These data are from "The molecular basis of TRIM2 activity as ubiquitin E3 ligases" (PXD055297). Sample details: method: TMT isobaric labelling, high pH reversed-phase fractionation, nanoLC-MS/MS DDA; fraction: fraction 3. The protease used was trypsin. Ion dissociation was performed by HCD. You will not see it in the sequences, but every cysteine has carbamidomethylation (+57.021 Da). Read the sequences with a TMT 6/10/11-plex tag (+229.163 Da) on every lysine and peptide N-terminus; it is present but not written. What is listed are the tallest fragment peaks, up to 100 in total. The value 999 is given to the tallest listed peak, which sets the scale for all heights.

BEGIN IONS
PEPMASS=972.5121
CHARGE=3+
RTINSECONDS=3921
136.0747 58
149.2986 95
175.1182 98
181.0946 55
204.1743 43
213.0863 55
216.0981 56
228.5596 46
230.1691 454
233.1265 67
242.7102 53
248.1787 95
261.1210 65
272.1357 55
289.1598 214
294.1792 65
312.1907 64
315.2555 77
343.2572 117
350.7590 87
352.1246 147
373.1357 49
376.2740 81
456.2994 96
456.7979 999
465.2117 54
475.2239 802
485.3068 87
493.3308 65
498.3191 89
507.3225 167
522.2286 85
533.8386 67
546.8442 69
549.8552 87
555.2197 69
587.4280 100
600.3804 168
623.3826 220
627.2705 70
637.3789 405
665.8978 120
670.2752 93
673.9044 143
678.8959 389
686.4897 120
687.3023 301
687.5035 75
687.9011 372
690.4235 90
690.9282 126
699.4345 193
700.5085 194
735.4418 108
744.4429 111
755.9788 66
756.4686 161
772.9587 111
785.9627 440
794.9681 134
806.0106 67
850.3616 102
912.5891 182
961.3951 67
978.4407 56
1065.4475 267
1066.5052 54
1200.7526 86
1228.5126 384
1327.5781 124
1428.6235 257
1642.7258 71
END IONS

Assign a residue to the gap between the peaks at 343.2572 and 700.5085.
The difference is 357.2513, which corresponds to lysine (K) with a TMT 6/10/11-plex tag, residue mass 357.2579.

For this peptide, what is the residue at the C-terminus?
It is arginine (R).

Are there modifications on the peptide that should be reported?
No, nothing to report.

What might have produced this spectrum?
LKPDTPYTITVYSQYPDGEGGR
Probability: 99%

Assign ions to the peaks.
immonium Y 136.0747, y1 175.1182, internal PD 213.0863, internal SQ 216.0981, cleaved tag 230.1691, internal PY-CO 233.1265, internal PY 261.1210, y3-NH3 272.1357, y3 289.1598, a1 315.2555, b1 343.2572, b2^2 350.7590, b4^2 456.7979, y5 475.2239, b5-H2O^2 498.3191, b5^2 507.3225, b6-H2O^2 546.8442, b7^2 637.3789, y7-NH3 670.2752, b8-H2O^2 678.8959, y7 687.3023, b8^2 687.9011, b2 700.5085, b9-H2O^2 735.4418, b9^2 744.4429, b10-H2O^2 785.9627, b10^2 794.9681, y8 850.3616, b4 912.5891, y9-NH3 961.3951, y10 1065.4475, y11 1228.5126, y12 1327.5781, y13 1428.6235

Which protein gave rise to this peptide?
Collagen alpha-1(XII) chain (Col12a1, Q60847, Mus musculus), residues 1815 to 1836.